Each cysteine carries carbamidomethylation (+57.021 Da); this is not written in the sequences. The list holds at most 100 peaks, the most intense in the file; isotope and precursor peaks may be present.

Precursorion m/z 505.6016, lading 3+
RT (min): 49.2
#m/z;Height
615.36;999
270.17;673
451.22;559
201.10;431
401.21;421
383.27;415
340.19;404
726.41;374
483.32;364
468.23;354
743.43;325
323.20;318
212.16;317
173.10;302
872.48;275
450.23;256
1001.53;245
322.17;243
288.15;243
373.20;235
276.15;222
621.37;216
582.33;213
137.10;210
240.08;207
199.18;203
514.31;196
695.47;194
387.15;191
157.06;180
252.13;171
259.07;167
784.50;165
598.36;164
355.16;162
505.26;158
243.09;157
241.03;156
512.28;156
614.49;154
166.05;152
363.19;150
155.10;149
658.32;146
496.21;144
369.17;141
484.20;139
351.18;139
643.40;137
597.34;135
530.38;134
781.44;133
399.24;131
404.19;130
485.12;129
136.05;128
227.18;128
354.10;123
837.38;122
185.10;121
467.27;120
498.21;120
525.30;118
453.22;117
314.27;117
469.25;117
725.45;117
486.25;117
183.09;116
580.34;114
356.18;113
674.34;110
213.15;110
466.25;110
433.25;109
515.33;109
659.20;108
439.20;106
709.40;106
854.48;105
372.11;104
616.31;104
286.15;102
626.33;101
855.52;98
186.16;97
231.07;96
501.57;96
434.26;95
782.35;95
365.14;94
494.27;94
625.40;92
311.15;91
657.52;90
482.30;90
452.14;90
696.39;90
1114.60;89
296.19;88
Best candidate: ISSLLEEQFQQGK[Label:13C(6)15N(2)] (very strong, 99%)
Modified residues: a heavy SILAC label on K13; Elemental formula: C60[13C]6H107N15[15N]2O23; Monoisotopic mass: 1513.7868 Da; Precursor error: -2.5 ppm; Explained intensity: 46%; Bonds covered: 11 of 12; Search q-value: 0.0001; Protein: Small ribosomal subunit protein eS8 (RPS8, P62241); Protein positions: 158-170
Peak annotations: 137.10 is y1-H2O, 155.10 is y1, 173.10 is a2, 183.09 is b2-H2O, 201.10 is b2, 212.16 is y2, 270.17 is b3-H2O, 288.15 is b3, 322.17 is b6^2 or y3-H2O, 323.20 is y3-NH3, 340.19 is y3, 372.11 is y6^2, 383.27 is b4-H2O, 401.21 is b4, 450.23 is y4-H2O, 451.22 is b8^2 or y4-NH3, 468.23 is y4, 469.25 is y4 M+1, 514.31 is b5, 597.34 is y5-H2O, 614.49 is y10^2, 615.36 is y5, 616.31 is y5 M+1, 625.40 is b6-H2O, 643.40 is b6, 743.43 is y6, 872.48 is y7, 1001.53 is y8, 1114.60 is y9

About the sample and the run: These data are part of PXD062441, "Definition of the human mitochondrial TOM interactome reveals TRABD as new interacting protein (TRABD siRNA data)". Source organism: Homo sapiens. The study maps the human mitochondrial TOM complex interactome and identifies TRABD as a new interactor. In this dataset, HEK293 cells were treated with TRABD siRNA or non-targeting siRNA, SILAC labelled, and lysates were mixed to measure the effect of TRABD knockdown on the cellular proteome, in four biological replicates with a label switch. Conditions of this sample: strain: HEK293 Flp-In T-REx; material: whole cell lysate; medium: SILAC DMEM high glucose with 10% dialyzed FBS; time: 72 h after siRNA transfection; silac mix: TRABD siRNA versus non-targeting siRNA. Digest: trypsin. Instrument: Orbitrap Ascend; fragmentation: HCD. MS2 resolution: low (0.5 m/z tolerance).